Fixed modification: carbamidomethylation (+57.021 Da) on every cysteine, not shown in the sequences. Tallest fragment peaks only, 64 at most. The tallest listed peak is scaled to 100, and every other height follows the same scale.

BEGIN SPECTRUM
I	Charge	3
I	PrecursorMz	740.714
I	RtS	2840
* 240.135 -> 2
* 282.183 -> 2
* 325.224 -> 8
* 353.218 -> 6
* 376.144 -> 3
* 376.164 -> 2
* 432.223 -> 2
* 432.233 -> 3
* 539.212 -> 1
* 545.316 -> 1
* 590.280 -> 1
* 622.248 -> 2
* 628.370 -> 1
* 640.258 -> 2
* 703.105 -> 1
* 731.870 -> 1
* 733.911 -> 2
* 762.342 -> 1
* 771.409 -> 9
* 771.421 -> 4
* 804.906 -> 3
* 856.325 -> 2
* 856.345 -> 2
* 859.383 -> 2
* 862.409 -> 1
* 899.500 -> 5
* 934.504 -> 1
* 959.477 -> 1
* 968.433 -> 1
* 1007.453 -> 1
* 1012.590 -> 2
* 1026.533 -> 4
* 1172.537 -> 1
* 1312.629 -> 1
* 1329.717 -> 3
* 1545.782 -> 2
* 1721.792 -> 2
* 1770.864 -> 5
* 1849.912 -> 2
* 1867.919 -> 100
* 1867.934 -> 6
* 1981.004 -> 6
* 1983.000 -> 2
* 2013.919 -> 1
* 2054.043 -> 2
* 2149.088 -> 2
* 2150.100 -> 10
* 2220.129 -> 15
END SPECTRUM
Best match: APAIPYDYTSQ[Deamidated]IKPELPGMK
Posterior probability: 0.95
Runners-up: none close
Formula: C102H158N22O31S
Backbone bonds with an ion: 11 of 19
Protein match: T9SS C-terminal target domain-containing protein (D1632_09960, A0A3M7LEH2)
Location: 421-440
Taxon: Chryseobacterium nematophagum
Measured neutral mass: 2219.120 Da
Fragment ions:
m/z 240.135: b3
m/z 282.183: int PAI
m/z 325.224: a4
m/z 353.218: b4
m/z 432.223: y4
m/z 539.212: int PYDY
m/z 545.316: y5
m/z 771.409: y7
m/z 899.500: y8
m/z 1012.590: y9
m/z 1026.533: y18^2
m/z 1329.717: y12
m/z 1770.864: y15
m/z 1849.912: y16-H2O
m/z 1867.919: y16
m/z 1867.934: b17-H2O
m/z 1981.004: y17
m/z 2149.088: y19
m/z 2220.129: prec

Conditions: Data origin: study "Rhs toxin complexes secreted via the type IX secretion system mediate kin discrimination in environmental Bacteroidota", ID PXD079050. Organism: Chryseobacterium nematophagum. Sample details: material: culture supernatant (secreted proteins); genotype: wild type; time: overnight culture; extract: TCA precipitation. The digest was prepared with trypsin. The experiment used timsTOF HT as its mass spectrometer.